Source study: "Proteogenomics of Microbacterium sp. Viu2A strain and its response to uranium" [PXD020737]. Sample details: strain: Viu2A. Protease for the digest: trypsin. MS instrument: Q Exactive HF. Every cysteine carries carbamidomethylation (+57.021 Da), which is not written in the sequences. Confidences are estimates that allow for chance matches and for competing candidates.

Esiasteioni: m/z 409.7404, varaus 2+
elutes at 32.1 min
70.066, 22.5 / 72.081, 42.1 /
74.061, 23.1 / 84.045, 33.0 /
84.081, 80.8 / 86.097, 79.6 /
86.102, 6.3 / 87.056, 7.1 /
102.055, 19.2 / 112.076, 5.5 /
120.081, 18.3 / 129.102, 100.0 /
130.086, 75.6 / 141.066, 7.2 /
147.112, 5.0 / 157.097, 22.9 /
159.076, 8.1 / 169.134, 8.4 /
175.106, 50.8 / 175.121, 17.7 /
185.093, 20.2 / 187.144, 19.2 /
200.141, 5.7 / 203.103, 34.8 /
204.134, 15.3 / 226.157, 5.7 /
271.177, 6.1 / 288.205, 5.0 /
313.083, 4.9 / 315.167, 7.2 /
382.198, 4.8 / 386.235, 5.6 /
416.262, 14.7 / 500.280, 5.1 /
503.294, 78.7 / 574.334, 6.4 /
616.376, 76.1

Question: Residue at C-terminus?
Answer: Arginine, symbol R.

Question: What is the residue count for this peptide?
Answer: It has 7 residues.

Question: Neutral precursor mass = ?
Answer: Neutral mass = 2 × (m/z − 1.00728) = 817.466 Da.

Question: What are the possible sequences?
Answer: TTLSQLR [near certain, 99%]

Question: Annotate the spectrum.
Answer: 175.121 y1, 288.205 y2, 416.262 y3, 503.294 y4, 616.376 y5, 203.103 b2, 271.177 y2-NH3, 185.093 b2-H2O, 74.061 a1, 175.106 a2, 84.045 Imm-Q-NH3, 86.097 Imm-L/I

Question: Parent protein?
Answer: Aminopeptidase N (pepN, A0AAJ6ARN3, Microbacterium maritypicum), residues 604 to 610; the same sequence is also encoded elsewhere (other genes: 1).

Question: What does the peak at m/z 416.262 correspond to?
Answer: Ion y3 is the peak at m/z 416.262: the last 3 residues (QLR), charge 1+.

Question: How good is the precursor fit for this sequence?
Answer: Since the calculated m/z is 409.7402, the error works out to +0.6 ppm.